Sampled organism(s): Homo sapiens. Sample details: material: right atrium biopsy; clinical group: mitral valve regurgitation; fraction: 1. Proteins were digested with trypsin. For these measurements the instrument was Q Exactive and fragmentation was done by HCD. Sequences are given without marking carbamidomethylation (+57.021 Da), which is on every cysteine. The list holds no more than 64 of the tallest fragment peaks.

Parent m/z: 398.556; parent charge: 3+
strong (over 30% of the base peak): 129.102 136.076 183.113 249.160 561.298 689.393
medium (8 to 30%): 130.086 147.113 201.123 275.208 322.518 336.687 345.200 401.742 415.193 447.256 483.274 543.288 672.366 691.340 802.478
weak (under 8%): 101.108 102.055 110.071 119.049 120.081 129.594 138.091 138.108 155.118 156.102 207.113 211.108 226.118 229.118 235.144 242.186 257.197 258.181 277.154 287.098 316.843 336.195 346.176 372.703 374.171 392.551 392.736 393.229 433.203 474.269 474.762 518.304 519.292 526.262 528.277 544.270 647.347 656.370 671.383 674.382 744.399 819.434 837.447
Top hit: EVYIKNGDKK
Reliability: very high
Monoisotopic mass: 1192.6452 Da
Intensity explained: 78%
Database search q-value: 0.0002
Protein match: Complement factor B (CFB, P00751)
Residues: 644-653
Organism: Homo sapiens
Precursor neutral mass: 1192.646 Da
Peak labels: 147.113 (y1), 275.208 (y2), 138.108 (y2++), 447.256 (y4), 561.298 (y5), 689.393 (y6), 345.200 (y6++), 802.478 (y7), 401.742 (y7++), 483.274 (y8++), 322.518 (y8+++), 229.118 (b2), 129.102 (y1-H2O), 130.086 (y1-NH3), 257.197 (y2-H2O), 258.181 (y2-NH3), 129.594 (y2-NH3++), 543.288 (y5-H2O), 544.270 (y5-NH3), 671.383 (y6-H2O), 672.366 (y6-NH3), 336.195 (y6-H2O++), 336.687 (y6-NH3++), 392.736 (y7-H2O++), 393.229 (y7-NH3++), 474.269 (y8-H2O++), 474.762 (y8-NH3++), 211.108 (b2-H2O), 374.171 (b3-H2O), 102.055 (a1), 201.123 (a2), 392.551 (p-H2O+++), 242.186 (IK internal), 249.160 (YI-CO internal), 277.154 (YI internal), 287.098 (NGD internal), 415.193 (KNGD internal), 519.292 (YIKN internal), 101.108 (immonium K), 136.076 (immonium Y)